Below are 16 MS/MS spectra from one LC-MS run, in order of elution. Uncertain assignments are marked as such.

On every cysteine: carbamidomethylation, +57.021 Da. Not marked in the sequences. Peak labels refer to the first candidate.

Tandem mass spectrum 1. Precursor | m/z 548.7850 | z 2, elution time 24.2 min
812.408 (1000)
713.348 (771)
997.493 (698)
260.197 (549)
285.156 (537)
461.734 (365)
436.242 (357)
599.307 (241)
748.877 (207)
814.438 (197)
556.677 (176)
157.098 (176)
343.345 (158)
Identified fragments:
  436.24 y4
  599.31 y5 +Y
  713.35 y6 +N
  997.49 y9 +GQV
  157.10 b2 +VG
  285.16 b3 +Q
  461.73 y8-H2O²⁺
Sequence: VGQVNYSTTK (near certain)
Chemical formula: C47H77N13O17
Observed mass: 1095.555 Da
Termini: one end was not made by the enzyme

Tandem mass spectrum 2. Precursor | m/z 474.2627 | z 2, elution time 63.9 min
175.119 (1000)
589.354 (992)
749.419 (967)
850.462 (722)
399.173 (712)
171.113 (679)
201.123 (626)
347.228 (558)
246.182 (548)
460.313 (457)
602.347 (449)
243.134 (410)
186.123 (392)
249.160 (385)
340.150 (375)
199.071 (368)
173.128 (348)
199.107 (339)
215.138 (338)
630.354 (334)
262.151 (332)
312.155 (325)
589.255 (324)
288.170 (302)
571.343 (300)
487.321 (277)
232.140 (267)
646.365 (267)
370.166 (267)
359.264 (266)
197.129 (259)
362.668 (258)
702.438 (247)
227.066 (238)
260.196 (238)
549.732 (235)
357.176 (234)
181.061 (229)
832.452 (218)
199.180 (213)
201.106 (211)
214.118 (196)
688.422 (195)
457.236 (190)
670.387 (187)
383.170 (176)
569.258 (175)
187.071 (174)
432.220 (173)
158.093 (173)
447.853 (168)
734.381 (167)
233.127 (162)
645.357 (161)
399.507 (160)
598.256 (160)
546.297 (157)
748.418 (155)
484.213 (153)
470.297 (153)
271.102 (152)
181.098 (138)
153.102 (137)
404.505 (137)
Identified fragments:
  246.18 y2 +VK
  359.26 y3 +L
  487.32 y4 +Q
  602.35 y5 +N(+0.98)
  749.42 y6 +F
  850.46 y7 +T
  199.11 b2 +PT
  589.26 b5 +FN(+0.98)Q
  470.30 y4-NH3
  832.45 y7-H2O
  181.10 b2-H2O
  171.11 a2
  357.18 internal N(+0.98)QL
Sequence: PTFN(+0.98)QLVK (very likely)
Chemical formula: C44H70N10O13
Observed mass: 946.511 Da

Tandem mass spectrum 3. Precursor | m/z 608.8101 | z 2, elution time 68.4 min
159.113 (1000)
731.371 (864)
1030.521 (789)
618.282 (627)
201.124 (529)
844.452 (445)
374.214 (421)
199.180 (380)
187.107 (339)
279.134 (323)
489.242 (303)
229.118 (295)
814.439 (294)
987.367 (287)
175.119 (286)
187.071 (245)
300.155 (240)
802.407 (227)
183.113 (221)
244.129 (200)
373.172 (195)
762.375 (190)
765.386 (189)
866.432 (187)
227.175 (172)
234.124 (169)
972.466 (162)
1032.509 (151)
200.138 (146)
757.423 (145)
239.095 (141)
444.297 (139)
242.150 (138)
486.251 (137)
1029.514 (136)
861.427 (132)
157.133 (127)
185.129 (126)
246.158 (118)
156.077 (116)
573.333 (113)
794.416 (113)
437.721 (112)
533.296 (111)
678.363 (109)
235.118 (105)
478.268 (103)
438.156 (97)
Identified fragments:
  175.12 y1 +R
  246.16 y2 +A
  374.21 y3 +Q
  489.24 y4 +N(+0.98)
  618.28 y5 +E
  731.37 y6 +L
  844.45 y7 +L
  1030.52 y9 +GE
  187.11 b2 +SV
  244.13 b3 +G
  373.17 b4 +E
  486.25 b5 +L
  159.11 a2
  187.07 internal GE
  199.18 internal LL-CO
  227.18 internal LL
  300.16 internal GEL
Sequence: SVGELLEN(+0.98)QAR (very likely)
Chemical formula: C50H85N15O20
Observed mass: 1215.606 Da

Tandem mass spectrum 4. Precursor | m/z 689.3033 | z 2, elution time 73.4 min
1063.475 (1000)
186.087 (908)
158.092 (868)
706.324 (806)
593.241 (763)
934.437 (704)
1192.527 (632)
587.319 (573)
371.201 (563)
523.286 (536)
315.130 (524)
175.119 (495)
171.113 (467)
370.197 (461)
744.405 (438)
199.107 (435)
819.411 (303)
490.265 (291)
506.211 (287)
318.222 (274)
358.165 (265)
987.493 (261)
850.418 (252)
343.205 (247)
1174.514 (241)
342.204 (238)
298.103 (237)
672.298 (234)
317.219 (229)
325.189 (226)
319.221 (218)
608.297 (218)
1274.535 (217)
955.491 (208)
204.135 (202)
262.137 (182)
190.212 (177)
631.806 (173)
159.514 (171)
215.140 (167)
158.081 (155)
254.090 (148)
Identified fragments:
  262.14 y2 +DK
  506.21 y4 +DE
  593.24 y5 +S
  706.32 y6 +L
  819.41 y7 +L
  934.44 y8 +D
  1063.48 y9 +E
  1192.53 y10 +E
  186.09 b2 +NA
  315.13 b3 +E
  1174.51 y10-H2O
  298.10 b3-NH3
  158.09 a2
  342.20 internal DLL
Sequence: NAEEDLLSDEDK (near certain)
Chemical formula: C55H88N14O27
Observed mass: 1376.592 Da
Termini: one end was not made by the enzyme

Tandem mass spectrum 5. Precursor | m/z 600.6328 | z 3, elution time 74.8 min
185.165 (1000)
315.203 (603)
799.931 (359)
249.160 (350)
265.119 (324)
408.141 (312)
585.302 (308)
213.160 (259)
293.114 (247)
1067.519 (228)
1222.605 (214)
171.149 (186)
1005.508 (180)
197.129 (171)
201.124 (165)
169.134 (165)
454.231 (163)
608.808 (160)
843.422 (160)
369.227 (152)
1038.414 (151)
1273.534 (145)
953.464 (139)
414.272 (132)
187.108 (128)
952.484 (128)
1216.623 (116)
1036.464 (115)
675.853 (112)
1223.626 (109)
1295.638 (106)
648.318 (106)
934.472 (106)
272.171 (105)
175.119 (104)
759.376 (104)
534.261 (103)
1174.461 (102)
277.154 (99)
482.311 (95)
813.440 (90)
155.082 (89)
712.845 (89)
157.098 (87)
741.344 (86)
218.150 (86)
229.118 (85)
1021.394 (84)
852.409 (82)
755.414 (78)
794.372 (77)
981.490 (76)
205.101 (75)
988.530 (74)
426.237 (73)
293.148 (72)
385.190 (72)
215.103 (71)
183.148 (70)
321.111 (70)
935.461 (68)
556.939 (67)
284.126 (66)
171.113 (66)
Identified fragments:
  218.15 y2 +AK
  315.20 y3 +P
  414.27 y4 +V
  952.48 y9
  1067.52 y10 +N(+0.98)
  534.26 y10²⁺
  1295.64 y12 +DL
  648.32 y12²⁺
  712.85 y13²⁺ +E
  794.37 y14²⁺ +Y
  213.16 b2 +VI
  201.12 y2-NH3
  934.47 y9-H2O
  935.46 y9-NH3
  185.17 a2
  408.14 internal YED
Sequence: VIYEDLN(+0.98)GNTHEVPAK (very likely) or VIYEDLNGN(+0.98)THEVPAK (long shot)
Positional isomers that this scan does not fully resolve.
Chemical formula: C79H122N20O28
Observed mass: 1798.877 Da

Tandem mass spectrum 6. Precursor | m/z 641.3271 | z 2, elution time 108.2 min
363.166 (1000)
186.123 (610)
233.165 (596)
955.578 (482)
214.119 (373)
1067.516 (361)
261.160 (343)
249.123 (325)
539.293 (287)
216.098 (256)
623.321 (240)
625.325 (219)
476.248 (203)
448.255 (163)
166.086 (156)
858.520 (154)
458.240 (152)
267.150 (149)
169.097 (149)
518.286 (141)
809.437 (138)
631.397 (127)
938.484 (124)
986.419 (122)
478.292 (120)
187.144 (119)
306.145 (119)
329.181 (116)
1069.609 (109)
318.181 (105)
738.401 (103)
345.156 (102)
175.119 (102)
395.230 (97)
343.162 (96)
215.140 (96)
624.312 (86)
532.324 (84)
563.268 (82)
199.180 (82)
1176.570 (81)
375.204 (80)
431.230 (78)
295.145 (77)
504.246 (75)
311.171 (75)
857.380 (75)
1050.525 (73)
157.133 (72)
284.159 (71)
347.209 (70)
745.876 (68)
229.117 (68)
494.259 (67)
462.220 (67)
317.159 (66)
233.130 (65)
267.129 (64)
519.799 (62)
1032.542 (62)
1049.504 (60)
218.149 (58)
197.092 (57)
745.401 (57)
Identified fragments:
  395.23 y3 +TFK
  625.33 y5 +TE
  738.40 y6 +L
  809.44 y7 +A
  938.48 y8 +E
  1067.52 y9 +E
  214.12 b2 +NV
  343.16 b3 +E
  1049.50 y9-H2O
  197.09 b2-NH3
  186.12 a2
Sequence: NVEEALTETFK via the M+1 peak (very likely)
Chemical formula: C56H89N13O21
Observed mass: 1280.640 Da (M+1 peak)

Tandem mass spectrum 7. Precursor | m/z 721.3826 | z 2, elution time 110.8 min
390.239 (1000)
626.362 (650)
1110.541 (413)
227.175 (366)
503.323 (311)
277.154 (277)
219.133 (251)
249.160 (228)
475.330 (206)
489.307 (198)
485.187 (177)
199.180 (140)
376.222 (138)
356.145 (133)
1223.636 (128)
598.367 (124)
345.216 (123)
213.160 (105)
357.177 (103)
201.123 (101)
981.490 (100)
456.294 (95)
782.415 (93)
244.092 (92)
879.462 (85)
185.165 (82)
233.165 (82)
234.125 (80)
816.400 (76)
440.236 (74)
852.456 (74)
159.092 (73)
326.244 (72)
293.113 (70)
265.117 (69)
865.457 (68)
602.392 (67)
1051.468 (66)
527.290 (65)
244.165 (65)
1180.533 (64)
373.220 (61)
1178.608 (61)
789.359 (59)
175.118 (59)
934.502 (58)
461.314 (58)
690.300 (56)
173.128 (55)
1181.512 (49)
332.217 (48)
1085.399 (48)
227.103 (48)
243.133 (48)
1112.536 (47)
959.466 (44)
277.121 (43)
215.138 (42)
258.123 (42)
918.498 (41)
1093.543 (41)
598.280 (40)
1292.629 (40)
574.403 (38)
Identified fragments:
  219.13 y2 +SL
  332.22 y3 +L
  816.40 y7
  527.29 b5
  626.36 b6 +V
  852.46 b8 +PE
  981.49 b9 +E
  1110.54 b10 +E
  1223.64 b11 +L
  201.12 y2-H2O
  1292.63 b12-H2O
  598.37 a6
  356.15 internal PEE
  485.19 internal PEEE
Sequence: RAEVAVPEEELSL (near certain)
Chemical formula: C62H104N16O23
Observed mass: 1440.751 Da
Termini: one end was not made by the enzyme

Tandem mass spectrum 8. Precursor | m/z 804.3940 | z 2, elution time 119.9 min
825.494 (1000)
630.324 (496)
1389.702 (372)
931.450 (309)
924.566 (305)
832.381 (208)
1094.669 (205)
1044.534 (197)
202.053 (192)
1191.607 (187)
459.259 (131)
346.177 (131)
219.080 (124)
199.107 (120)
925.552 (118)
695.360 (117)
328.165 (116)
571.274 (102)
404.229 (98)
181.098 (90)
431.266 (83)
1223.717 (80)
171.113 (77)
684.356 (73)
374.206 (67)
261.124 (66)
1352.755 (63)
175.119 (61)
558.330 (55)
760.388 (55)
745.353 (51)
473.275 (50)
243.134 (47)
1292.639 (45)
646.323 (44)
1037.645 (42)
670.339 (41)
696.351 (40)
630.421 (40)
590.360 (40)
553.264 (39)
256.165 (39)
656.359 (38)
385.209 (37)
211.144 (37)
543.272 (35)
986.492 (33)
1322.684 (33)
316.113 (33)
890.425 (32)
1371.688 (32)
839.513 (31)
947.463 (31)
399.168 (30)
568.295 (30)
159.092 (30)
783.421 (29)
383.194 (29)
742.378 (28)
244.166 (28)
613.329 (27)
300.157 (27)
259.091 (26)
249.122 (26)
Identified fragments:
  404.23 y3 +WAK
  630.32 y5 +PE
  745.35 y6 +D
  832.38 y7 +S
  931.45 y8 +V
  1044.53 y9 +I
  1191.61 y10 +F
  1292.64 y11 +T
  1389.70 y12 +P
  695.36 y12²⁺
  219.08 b2 +AM(+15.99)
  1371.69 y12-H2O
  399.17 b4-H2O
  613.33 b6-CH4SO
  328.17 internal PTF-H2O
  346.18 internal PTF
  459.26 internal PTFI
  558.33 internal PTFIV
  159.09 Imm-W
Sequence: AM(+15.99)PTFIVSDPEWAK (near certain)
Chemical formula: C74H110N16O22S
Observed mass: 1606.773 Da
Termini: one end was not made by the enzyme

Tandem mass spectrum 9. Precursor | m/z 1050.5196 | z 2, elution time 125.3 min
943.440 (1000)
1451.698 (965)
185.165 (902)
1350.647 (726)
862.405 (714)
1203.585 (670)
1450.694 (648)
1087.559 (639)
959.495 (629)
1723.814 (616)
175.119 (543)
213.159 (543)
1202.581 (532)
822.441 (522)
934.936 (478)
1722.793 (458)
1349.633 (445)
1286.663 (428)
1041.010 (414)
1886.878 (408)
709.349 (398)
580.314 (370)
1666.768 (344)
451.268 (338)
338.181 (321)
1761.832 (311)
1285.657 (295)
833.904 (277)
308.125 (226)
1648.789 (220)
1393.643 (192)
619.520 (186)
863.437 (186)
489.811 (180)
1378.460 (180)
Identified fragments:
  175.12 y1 +R
  338.18 y2 +Y
  451.27 y3 +L
  580.31 y4 +E
  709.35 y5 +E
  822.44 y6 +L
  959.50 y7 +H
  1087.56 y8 +Q
  1202.58 y9 +D
  1349.63 y10 +F
  1450.69 y11 +T
  1722.79 y14 +GSQ
  943.44 y15²⁺ +Y
  213.16 b2 +LV
  1648.79 y13-NH3
  934.94 y15-NH3²⁺
  185.17 a2
  1041.01 prec-NH3²⁺
  308.13 internal YGS
  1203.59 y9+i
  1350.65 y10+i
  1451.70 y11+i
Sequence: LVYGSQTFDQHLEELYR via the M+2 peak (near certain)
Chemical formula: C95H140N24O30
Observed mass: 2099.025 Da (M+2 peak)

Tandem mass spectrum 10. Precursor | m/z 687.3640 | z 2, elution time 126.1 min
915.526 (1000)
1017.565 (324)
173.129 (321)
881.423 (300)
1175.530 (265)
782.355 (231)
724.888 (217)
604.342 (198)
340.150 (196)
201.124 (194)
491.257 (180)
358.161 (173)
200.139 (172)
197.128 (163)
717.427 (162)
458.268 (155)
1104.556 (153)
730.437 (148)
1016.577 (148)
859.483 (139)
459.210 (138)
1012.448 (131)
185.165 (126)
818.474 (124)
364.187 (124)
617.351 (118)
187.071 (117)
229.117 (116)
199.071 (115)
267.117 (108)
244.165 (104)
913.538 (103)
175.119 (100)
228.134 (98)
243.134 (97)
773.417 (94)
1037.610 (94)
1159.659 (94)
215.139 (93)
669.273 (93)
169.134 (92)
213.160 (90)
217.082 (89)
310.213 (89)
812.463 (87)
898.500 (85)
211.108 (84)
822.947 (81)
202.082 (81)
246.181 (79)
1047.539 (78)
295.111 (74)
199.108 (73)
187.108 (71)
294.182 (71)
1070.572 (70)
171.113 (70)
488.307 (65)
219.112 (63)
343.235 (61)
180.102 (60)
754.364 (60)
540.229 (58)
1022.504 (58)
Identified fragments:
  175.12 y1 +R
  491.26 y4 +TNT
  604.34 y5 +L
  717.43 y6 +L
  818.47 y7 +T
  915.53 y8 +P
  458.27 y8²⁺
  1016.58 y9 +T
  229.12 b2 +(+27.99)-LS
  358.16 b3 +E
  459.21 b4 +T
  898.50 y8-NH3
  211.11 b2-H2O
  340.15 b3-H2O
  201.12 a2
Sequence: (+27.99)-LSETPTLLTNTR (very likely)
Chemical formula: C58H100N16O22
Observed mass: 1372.713 Da

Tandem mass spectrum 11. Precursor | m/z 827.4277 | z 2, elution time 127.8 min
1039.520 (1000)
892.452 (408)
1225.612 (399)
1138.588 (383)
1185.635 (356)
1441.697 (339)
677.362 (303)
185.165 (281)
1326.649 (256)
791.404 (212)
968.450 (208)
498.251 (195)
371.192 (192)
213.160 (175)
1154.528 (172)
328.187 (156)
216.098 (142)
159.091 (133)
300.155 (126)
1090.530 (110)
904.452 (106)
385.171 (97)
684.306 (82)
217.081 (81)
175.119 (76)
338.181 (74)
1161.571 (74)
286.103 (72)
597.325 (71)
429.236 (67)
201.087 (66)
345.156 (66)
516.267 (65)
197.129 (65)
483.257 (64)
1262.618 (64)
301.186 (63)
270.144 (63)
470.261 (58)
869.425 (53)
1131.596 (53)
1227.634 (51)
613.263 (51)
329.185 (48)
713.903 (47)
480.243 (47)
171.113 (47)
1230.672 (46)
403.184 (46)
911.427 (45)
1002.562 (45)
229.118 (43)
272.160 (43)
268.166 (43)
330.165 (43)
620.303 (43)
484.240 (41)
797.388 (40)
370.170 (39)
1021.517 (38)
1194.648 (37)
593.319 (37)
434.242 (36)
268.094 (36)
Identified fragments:
  175.12 y1 +R
  338.18 y2 +Y
  677.36 y5 +PEI
  791.40 y6 +N
  892.45 y7 +T
  1039.52 y8 +F
  1138.59 y9 +V
  1225.61 y10 +S
  1441.70 y12 +DT
  213.16 b2 +VL
  328.19 b3 +D
  429.24 b4 +T
  516.27 b5 +S
  434.24 y3-NH3
  1021.52 y8-H2O
  498.25 b5-H2O
  597.33 b6-H2O
  185.17 a2
  216.10 internal TN
  217.08 internal DT
  229.12 internal LD
  330.17 internal LDT
  403.18 internal DTSV
Sequence: VLDTSVFTNPEIYR (near certain)
Chemical formula: C75H116N18O24
Observed mass: 1652.841 Da
Termini: one end was not made by the enzyme

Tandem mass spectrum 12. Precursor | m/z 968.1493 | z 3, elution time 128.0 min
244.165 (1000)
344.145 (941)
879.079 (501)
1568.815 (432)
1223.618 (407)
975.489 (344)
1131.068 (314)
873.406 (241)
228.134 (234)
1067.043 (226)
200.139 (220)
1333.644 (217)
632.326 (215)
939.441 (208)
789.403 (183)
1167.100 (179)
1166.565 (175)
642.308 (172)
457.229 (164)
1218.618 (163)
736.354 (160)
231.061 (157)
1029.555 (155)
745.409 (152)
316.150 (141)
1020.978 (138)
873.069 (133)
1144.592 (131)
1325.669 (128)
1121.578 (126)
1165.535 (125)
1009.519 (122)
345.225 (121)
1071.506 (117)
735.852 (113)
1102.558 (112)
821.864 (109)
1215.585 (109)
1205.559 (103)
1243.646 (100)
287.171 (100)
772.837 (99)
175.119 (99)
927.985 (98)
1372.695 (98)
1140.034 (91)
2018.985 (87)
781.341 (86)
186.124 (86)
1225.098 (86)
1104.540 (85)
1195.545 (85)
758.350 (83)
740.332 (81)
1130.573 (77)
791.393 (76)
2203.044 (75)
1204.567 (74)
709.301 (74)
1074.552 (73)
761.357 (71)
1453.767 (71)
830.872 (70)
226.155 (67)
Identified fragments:
  244.17 y2 +PK
  632.33 y6
  745.41 y7 +I
  1029.56 y10 +GNL
  1144.59 y11 +D
  1243.65 y12 +V
  1372.70 y13 +E
  1568.82 y15 +PV
  927.99 y18²⁺ +TGK
  1009.52 y19²⁺ +Y
  1067.04 y20²⁺ +N(+0.98)
  1102.56 y21²⁺ +A
  1131.07 y22²⁺ +G
  1223.62 y24²⁺ +NA
  231.06 b2 +DD
  344.15 b3 +L
  457.23 b4 +I
  642.31 b6 +NA
  226.16 y2-H2O
  1453.77 y14-H2O
  316.15 a3
  186.12 internal GK
  200.14 internal IN-CO
  228.13 internal IN
  287.17 internal TGK
Sequence: DDLINAGAN(+0.98)YTGKPVEVDGNLITATDPK (near certain)
Chemical formula: C125H200N32O47
Observed mass: 2901.426 Da

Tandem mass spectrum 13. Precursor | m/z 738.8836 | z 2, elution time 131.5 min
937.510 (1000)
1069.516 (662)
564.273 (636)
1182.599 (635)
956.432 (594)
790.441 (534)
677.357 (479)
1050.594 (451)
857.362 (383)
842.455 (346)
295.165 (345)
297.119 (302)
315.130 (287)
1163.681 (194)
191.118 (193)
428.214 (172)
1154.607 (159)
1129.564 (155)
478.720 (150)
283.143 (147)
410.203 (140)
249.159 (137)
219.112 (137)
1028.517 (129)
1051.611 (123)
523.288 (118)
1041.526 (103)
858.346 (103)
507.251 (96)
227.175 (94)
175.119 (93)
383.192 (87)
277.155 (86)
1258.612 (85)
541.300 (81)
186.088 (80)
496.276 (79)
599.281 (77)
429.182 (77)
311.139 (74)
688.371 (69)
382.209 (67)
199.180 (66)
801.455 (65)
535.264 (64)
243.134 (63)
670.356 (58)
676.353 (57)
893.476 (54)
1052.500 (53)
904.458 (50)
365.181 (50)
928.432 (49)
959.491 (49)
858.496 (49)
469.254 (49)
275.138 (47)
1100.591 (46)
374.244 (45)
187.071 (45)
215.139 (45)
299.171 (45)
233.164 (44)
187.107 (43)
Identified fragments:
  295.17 y2 +YI
  599.28 b5
  857.36 b7 +EE
  429.18 b7²⁺
  956.43 b8 +V
  478.72 b8²⁺
  1069.52 b9 +L
  535.26 b9²⁺
  1182.60 b10 +L
  277.16 y2-H2O
  928.43 a8
  1041.53 a9
  1154.61 a10
Sequence: REPTDEEVLLYI (likely)
Observed mass: 1475.753 Da

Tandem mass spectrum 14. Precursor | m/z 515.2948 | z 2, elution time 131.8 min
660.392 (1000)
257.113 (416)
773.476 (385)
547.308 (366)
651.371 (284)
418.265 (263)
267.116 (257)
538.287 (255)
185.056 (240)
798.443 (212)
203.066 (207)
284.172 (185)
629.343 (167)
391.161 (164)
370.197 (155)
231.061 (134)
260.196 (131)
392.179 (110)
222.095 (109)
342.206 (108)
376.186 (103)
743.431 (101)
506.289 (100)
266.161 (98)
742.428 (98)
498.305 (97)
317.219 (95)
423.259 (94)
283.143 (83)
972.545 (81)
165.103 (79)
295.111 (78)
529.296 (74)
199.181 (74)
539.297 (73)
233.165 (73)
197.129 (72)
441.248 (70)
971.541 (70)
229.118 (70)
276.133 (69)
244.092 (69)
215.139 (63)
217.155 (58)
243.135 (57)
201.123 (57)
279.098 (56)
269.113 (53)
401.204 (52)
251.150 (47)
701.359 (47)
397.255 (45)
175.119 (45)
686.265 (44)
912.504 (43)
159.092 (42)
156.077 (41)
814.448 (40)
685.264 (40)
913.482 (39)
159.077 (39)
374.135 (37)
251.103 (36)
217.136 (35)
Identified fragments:
  260.20 y2 +IK
  317.22 y3 +G
  418.27 y4 +T
  547.31 y5 +E
  660.39 y6 +L
  773.48 y7 +I
  257.11 b2 +(+27.99)-VE
  370.20 b3 +I
  201.12 y4-NH3²⁺
  529.30 y5-H2O
  229.12 a2
  342.21 a3
  506.29 prec-H2O²⁺
  159.08 internal TG
  215.14 internal EI-CO
  243.14 internal EI
  401.20 internal LETG
Sequence: (+27.99)-VEILETGIK (toss-up)
Observed mass: 1028.575 Da

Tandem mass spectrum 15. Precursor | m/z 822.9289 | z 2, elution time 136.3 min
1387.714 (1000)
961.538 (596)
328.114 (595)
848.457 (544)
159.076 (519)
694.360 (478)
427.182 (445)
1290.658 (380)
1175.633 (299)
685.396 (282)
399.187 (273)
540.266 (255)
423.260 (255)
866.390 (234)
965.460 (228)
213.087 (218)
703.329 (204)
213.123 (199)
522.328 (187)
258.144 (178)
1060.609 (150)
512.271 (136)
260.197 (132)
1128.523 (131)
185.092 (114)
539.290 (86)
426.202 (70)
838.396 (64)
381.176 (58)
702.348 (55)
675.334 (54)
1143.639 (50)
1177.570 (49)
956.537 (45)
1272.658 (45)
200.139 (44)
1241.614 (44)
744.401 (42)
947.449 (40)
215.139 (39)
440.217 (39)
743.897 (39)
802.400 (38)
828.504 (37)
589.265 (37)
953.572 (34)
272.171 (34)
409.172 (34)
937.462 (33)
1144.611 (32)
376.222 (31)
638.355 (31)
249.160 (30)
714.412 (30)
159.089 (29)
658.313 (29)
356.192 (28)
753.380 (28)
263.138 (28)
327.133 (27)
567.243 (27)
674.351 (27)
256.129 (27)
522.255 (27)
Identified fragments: nothing assigned
Sequence: not identified
Observed mass: 1643.843 Da

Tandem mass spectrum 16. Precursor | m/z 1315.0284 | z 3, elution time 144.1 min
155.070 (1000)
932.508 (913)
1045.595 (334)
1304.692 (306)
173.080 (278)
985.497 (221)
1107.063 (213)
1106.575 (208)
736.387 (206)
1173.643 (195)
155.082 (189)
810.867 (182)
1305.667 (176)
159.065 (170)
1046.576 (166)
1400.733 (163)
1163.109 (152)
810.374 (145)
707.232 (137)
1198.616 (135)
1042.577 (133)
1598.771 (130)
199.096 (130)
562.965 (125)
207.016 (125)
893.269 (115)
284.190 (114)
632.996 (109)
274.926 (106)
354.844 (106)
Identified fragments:
  736.39 y7
  932.51 y9 +PV
  1045.60 y10 +I
  1173.64 y11 +Q
  1304.69 y12 +M
  985.50 b19²⁺
  1106.58 b21²⁺ +IE
  1163.11 b22²⁺ +L
  1198.62 b23²⁺ +A
  1400.73 y13-NH3
Sequence: RPVLYVGGGAVNSEAQEELIELAELMQIPVTTTTQGK via the M+1 peak (very likely)
Chemical formula: C172H285N45O58S
Observed mass: 3942.063 Da (M+1 peak)

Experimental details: The material is from Aquifex aeolicus. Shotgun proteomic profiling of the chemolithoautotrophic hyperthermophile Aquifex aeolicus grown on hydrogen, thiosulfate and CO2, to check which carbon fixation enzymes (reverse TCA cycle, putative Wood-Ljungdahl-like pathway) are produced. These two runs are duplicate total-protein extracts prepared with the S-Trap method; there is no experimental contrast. Sample conditions: strain: VF5; material: cells; medium: SME mineral medium with thiosulfate under H2/CO2; time: late exponential phase; extract: total protein extract (5% SDS), S-Trap digestion. Proteolytic enzyme: trypsin. Spectra from Q Exactive, fragmentation method HCD.